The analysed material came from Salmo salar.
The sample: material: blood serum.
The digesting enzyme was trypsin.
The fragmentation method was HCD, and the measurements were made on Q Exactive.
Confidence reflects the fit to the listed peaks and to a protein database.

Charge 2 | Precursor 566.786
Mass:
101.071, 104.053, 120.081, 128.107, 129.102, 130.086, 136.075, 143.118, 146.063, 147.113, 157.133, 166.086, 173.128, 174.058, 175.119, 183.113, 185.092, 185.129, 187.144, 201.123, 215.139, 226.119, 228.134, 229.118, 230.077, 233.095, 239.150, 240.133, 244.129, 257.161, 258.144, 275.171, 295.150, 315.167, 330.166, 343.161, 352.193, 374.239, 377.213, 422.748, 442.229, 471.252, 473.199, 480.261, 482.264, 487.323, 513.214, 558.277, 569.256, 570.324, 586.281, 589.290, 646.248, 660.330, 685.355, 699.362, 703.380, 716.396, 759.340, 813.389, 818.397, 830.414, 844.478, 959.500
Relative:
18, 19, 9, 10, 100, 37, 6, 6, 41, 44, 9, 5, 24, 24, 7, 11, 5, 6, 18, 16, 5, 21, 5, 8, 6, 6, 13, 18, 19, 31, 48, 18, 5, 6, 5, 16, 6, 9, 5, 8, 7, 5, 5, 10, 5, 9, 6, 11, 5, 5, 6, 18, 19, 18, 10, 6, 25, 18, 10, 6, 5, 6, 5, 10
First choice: (ac)-MDKNDLVQK, very strong, 99%
Modifications: acetylation on the N-terminus | Monoisotopic mass: 1131.5594 Da | Bond coverage: 7 of 8 | Precursor neutral mass: 1131.557 Da | Residues the ladder does not order: N4-D5
Assignments:
mz,ion
101.071,Q immonium
104.053,M immonium
129.102,y1-H2O
130.086,y1-NH3
146.063,a1
147.113,y1
174.058,b1
257.161,y2-H2O
258.144,y2-NH3
275.171,y2
343.161,internal-NDL
374.239,y3
422.748,y7++
442.229,internal-NDLV
471.252,y8-H2O++
473.199,internal-DKND
480.261,y8++
487.323,y4
513.214,b4-H2O
558.277,precursor-NH3++
646.248,b5
699.362,y6-NH3
716.396,y6
759.340,b6